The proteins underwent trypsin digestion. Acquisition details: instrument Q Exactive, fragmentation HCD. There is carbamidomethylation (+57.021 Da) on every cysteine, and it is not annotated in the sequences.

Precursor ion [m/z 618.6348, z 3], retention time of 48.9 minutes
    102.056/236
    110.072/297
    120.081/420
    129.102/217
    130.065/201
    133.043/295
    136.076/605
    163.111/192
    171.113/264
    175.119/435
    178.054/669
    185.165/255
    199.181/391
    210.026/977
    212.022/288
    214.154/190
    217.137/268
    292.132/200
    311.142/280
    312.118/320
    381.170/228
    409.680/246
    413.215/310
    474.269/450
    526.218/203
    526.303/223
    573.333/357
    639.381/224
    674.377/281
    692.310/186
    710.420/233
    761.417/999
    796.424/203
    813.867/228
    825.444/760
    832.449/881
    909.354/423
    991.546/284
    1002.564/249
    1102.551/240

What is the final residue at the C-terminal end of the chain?
R = arginine.

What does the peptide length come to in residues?
It contains 18 residues.

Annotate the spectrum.
y1 = 175.119; y4 = 474.269; y5 = 573.333; y6 = 674.377; y7 = 761.417; y8 = 832.449; y10 = 1002.564; b7 = 692.310; b9 = 909.354; imm(C(cam)) = 133.043

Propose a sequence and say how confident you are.
VM(+15.99)GM(+15.99)VAACGLASTVLADR
Reliability: 99%